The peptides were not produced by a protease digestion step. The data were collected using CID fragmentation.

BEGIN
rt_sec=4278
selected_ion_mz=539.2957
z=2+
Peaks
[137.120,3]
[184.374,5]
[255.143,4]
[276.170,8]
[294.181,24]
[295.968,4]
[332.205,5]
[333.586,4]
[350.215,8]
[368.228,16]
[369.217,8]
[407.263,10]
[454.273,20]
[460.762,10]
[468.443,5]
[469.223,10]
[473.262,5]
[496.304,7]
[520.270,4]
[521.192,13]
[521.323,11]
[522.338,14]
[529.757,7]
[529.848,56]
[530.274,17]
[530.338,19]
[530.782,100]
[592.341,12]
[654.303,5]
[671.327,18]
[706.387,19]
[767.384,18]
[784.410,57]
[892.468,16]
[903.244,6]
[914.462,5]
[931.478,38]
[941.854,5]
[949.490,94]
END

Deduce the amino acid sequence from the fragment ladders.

A neutral mass of 1076.577 Da follows from the precursor at m/z 539.2957 with charge 2+.

From a start of water plus a proton (19.018), the y ions read from the C-terminal end:
y2 294.181: +275.163 = perhaps F + K (order unknown)
y3 407.263: +113.082 = L/I
y5 592.341: +185.078 = perhaps A + N, or G + Q (order unknown)
y6 706.387: +114.046 = N
y7 892.468: +186.081 = W
y8 949.490: +57.022 = G
What is left from the last y ion to MH+: 128.09 = K

b ladder from the N-terminus, baseline proton = 1.007:
b(n) 671.327: +670.320 = residues left unassigned
b(n) 784.410: +113.083 = L/I
b(n) 931.478: +147.068 = F
What remains between the final b ion and the whole peptide (MH+, less water)? 128.10 = K

These steps get as far as KGWN[185.078 Da]LFK, leaving the gaps open. I and L are not distinguished.

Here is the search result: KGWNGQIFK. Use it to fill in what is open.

GQ accounts for the 185.078 gap (calc. 185.080).
The whole peptide comes to 1076.577 Da, against 1076.577 measured.

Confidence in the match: confident, 99%
Assignments:
| m/z | ion |
|---|---|
| 530.78 | precursor-NH3++ |
| 949.49 | y8+ |
| 784.41 | b7+ |
| 931.48 | b8+ |
| 294.18 | y2+ |
| 706.39 | y6+ |
| 671.33 | b6+ |
| 767.38 | b7-NH3+ |
| 892.47 | y7+ |
| 592.34 | y5+ |
| 407.26 | y3+ |
| 469.22 | b4-NH3+ |
| 276.17 | y2-H2O+ |
| 914.46 | b8-NH3+ |
| 654.30 | b6-NH3+ |